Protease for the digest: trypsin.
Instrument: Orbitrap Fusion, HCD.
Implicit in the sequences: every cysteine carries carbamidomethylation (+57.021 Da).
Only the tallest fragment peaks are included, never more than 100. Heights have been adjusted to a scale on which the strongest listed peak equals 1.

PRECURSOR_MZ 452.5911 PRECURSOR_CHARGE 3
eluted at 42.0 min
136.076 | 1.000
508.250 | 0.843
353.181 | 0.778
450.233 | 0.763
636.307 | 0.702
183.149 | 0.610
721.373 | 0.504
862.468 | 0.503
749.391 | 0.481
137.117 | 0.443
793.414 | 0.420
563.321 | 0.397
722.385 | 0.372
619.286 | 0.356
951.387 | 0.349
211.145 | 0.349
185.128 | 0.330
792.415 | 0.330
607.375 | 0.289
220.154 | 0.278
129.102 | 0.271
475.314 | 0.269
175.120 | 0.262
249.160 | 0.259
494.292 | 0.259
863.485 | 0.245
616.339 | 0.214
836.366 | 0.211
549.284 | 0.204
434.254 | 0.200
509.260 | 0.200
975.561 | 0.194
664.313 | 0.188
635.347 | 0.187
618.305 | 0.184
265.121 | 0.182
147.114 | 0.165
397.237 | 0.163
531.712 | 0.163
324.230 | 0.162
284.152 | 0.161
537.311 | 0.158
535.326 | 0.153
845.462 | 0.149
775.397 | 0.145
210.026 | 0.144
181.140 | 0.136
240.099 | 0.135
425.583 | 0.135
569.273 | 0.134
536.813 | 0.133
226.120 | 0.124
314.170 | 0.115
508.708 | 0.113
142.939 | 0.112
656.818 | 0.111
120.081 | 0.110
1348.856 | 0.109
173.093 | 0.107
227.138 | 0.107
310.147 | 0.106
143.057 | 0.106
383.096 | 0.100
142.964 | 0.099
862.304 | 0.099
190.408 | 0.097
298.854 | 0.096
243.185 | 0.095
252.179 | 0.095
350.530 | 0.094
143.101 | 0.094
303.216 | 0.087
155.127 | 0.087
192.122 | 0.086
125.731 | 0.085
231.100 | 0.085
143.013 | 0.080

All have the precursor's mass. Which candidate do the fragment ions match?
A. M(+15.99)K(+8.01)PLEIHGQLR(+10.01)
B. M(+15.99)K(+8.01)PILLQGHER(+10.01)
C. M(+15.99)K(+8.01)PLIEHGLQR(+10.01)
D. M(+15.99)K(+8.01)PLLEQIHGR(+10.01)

B; M(+15.99)K(+8.01)PILLQGHER(+10.01). Matched b and y fragment ions: 6 for A, 12 for B, 8 for C and 8 for D.

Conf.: 99%
Fragment assignments: y1 = 185.13, b2-CH4SO = 220.15, y3++ = 226.12, b2 = 284.15, y5-NH3++ = 310.15, y2 = 314.17, PIL internal = 324.23, b4 = 494.29, y4 = 508.25, y9++ = 536.81, y9++ isotope = 537.31, b5 = 607.38, y5-H2O = 618.31, y5-NH3 = 619.29, y5 = 636.31, y6 = 749.39, y7-NH3 = 845.46, y7 = 862.47, y8 = 975.56